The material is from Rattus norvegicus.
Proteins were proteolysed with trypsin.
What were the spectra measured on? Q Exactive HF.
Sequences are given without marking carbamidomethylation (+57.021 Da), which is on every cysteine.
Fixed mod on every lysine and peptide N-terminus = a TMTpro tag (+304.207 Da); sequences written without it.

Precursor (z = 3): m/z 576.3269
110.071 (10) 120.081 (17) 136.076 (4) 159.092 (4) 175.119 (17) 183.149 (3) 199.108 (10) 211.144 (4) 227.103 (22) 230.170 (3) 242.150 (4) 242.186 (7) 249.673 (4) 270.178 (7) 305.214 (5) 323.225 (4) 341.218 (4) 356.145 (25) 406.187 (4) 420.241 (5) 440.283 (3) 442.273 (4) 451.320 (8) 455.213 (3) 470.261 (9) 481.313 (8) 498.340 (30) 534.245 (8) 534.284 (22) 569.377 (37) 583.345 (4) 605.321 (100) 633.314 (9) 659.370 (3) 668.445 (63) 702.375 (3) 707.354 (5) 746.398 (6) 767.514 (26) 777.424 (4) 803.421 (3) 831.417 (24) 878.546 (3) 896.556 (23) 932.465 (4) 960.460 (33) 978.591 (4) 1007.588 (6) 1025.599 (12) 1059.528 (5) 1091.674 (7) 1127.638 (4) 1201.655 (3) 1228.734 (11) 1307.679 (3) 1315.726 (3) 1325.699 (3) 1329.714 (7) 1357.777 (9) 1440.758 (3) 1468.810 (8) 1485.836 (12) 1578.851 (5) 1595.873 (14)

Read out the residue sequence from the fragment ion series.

Taking the precursor at m/z 576.3269 with its charge of 3+, we get a neutral mass of 1725.959 Da.

y series, read from the C-terminus, beginning at water plus a proton (19.018):
y1 175.119: +156.101 = R
y ion 498.340: +323.221 = a gap (residues unknown)
y ion 569.377: +71.037 = A
y ion 668.445: +99.068 = V
y ion 767.514: +99.069 = V
y ion 896.556: +129.042 = E
y ion 1025.599: +129.043 = E
What remains between the final y ion and the whole peptide (MH+)? 701.37 = a gap (residues unknown)

Reading from the N-terminal end, the b series starts at a proton (1.007):
b1 420.241: +419.234 = D with the terminal +304.21
b ion 534.284: +114.043 = a gap consistent with N, or G + G
b ion 605.321: +71.037 = A
b ion 702.375: +97.054 = P
b ion 831.417: +129.042 = E
b ion 960.460: +129.043 = E
b ion 1059.528: +99.068 = V

Combined: D{114.043}APEEVVA{323.221}R. These steps give only the mass of each gap.

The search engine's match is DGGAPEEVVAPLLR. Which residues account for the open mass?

114.043: GG, 114.043 by calculation
323.221: PLL, 323.221 by calculation
Whole peptide: calculated 1725.959 Da, measured 1725.959.

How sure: 0.99
Ions assigned:
| m/z | ion |
|---|---|
| 175.119 | y1 |
| 498.340 | y4 |
| 249.673 | y4++ |
| 569.377 | y5 |
| 668.445 | y6 |
| 767.514 | y7 |
| 896.556 | y8 |
| 1025.599 | y9 |
| 420.241 | b1 |
| 534.284 | b3 |
| 605.321 | b4 |
| 702.375 | b5 |
| 831.417 | b6 |
| 960.460 | b7 |
| 1059.528 | b8 |
| 481.313 | y4-NH3 |
| 878.546 | y8-H2O |
| 1007.588 | y9-H2O |
| 803.421 | a6 |
| 932.465 | a7 |
| 183.149 | int PL-CO |
| 199.108 | int PE-CO |
| 211.144 | int PL |
| 227.103 | int PE |
| 356.145 | int PEE |
| 455.213 | int PEEV |
| 305.214 | tag ion |